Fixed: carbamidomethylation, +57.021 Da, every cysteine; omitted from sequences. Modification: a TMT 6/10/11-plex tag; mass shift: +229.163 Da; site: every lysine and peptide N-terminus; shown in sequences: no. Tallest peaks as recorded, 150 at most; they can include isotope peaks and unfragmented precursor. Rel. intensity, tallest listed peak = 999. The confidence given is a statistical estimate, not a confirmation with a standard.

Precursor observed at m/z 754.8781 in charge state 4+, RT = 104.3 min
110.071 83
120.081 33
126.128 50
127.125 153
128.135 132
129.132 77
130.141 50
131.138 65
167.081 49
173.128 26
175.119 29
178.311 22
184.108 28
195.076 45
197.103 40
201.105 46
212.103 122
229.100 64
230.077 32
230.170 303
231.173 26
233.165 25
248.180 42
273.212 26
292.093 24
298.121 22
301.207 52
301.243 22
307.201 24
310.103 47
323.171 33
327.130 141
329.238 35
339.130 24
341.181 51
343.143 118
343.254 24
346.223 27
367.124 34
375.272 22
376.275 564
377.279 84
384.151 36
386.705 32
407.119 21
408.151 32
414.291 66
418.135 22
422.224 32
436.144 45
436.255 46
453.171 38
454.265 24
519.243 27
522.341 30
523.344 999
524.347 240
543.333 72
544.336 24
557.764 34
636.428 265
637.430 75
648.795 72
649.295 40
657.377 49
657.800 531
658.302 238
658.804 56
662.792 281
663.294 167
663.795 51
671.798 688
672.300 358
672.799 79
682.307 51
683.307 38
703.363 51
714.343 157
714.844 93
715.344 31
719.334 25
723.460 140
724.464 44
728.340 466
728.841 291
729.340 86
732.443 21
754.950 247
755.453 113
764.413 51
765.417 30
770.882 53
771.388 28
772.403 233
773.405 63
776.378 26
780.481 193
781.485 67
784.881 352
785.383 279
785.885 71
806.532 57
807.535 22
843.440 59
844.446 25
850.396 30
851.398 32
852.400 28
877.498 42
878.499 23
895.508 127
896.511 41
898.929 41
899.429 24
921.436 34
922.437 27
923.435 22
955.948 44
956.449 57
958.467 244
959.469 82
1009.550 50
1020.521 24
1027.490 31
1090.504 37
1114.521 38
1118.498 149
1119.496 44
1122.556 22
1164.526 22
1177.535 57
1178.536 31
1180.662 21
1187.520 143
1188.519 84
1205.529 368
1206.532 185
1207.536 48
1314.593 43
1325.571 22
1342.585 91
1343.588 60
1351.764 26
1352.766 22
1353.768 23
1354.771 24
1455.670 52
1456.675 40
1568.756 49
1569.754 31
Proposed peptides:
  ALENDADCSHLLPMNPNDGSLFK: 99%
Molecular formula: C124[13C]8H208N32[15N]2O42S2 | Calculated monoisotopic mass: 3015.4836 Da | Residues whose order the peaks leave open: P13-M14
Peaks accounted for: {"376.275": "y1", "523.344": "y2", "636.428": "y3", "723.460": "y4", "780.481": "y5", "895.508": "y6", "1009.550": "y7", "301.207": "b1", "414.291": "b2", "543.333": "b3", "657.377": "b4", "772.403": "b5", "843.440": "b6", "958.467": "b7", "1118.498": "b8", "1205.529": "b9", "1342.585": "b10", "671.798": "b10++", "1455.670": "b11", "728.340": "b11++", "1568.756": "b12", "784.881": "b12++", "898.929": "b14++", "955.948": "b15++", "877.498": "y6-H2O", "1187.520": "b9-H2O", "1325.571": "b10-NH3", "662.792": "b10-H2O++", "719.334": "b11-H2O++", "273.212": "a1", "1090.504": "a8", "1177.535": "a9", "1314.593": "a10", "184.108": "int(NP-CO)", "201.105": "int(PM-CO)", "212.103": "int(NP)", "229.100": "int(PM)", "230.077": "int(ND)", "327.130": "int(PND)", "343.143": "int(PMN)", "384.151": "int(PNDG)", "110.071": "immonium H", "120.081": "immonium F", "230.170": "cleaved tag", "126.128": "reporter", "127.125": "reporter", "128.135": "reporter", "129.132": "reporter", "130.141": "reporter", "131.138": "reporter", "231.173": "cleaved tag M+1", "377.279": "y1 M+1", "524.347": "y2 M+1", "544.336": "b3 M+1", "637.430": "y3 M+1", "663.294": "b10-H2O++ M+1", "663.795": "b10-H2O++ M+2", "672.300": "b10++ M+1", "672.799": "b10++ M+2", "724.464": "y4 M+1", "728.841": "b11++ M+1", "729.340": "b11++ M+2", "773.405": "b5 M+1", "781.485": "y5 M+1", "785.383": "b12++ M+1", "785.885": "b12++ M+2", "844.446": "b6 M+1", "878.499": "y6-H2O M+1", "896.511": "y6 M+1", "899.429": "b14++ M+1", "956.449": "b15++ M+1", "959.469": "b7 M+1", "1119.496": "b8 M+1", "1178.536": "a9 M+1", "1188.519": "b9-H2O M+1", "1206.532": "b9 M+1", "1207.536": "b9 M+2", "1343.588": "b10 M+1", "1456.675": "b11 M+1", "1569.754": "b12 M+1"}

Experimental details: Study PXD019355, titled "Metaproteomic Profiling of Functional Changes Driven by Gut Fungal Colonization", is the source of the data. Sampled organism(s): Mus musculus. Proteins were cut into peptides with trypsin. Note that the data were acquired on Orbitrap Fusion Lumos with HCD fragmentation.